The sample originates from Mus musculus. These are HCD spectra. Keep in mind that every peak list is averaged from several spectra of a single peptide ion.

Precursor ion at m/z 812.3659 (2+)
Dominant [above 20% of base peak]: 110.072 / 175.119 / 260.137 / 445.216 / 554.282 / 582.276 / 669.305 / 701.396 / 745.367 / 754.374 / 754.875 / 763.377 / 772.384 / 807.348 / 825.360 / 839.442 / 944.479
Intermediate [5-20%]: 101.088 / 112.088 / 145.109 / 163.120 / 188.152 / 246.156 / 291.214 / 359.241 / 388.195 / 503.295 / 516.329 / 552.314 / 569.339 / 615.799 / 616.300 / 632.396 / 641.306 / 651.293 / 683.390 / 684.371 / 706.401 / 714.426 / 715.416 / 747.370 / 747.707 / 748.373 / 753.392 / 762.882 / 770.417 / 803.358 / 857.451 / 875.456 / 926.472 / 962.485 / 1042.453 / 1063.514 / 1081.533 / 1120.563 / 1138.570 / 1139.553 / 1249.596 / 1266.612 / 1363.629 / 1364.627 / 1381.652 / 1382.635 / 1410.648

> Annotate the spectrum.
y1 +R (175.12) | y2 +A (246.16) | y3 +L (359.24) | y5 +GS (503.30) | y7 +PT (701.40) | y10 +SSS(+79.97) (1042.45) | b1 +(+144.10)-D (260.14) | b2 +Q (388.20) | b3 +G (445.22) | b4 +H (582.28) | b5 +S (669.31) | y7-H2O (683.39) | y7-NH3 (684.37) | y8-H3PO4 (770.42) | y9-H3PO4 (857.45) | y10-H3PO4 (944.48) | y11-H3PO4 (1081.53) | y12-H3PO4 (1138.57) | y13-H3PO4 (1266.61) | b5-H2O (651.29) | b7-H3PO4 (825.36) | a4 (554.28) | a5 (641.31) | prec-H3PO4^2+ (763.38) | prec-H2O^2+ (803.36) | immonium H (110.07) | immonium R-NH3 (112.09) | whole tag (145.11)

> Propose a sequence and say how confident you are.
(+144.10)-DQGHSSS(+79.97)PTGSLAR
Probability correct: 98%
Not ruled out: none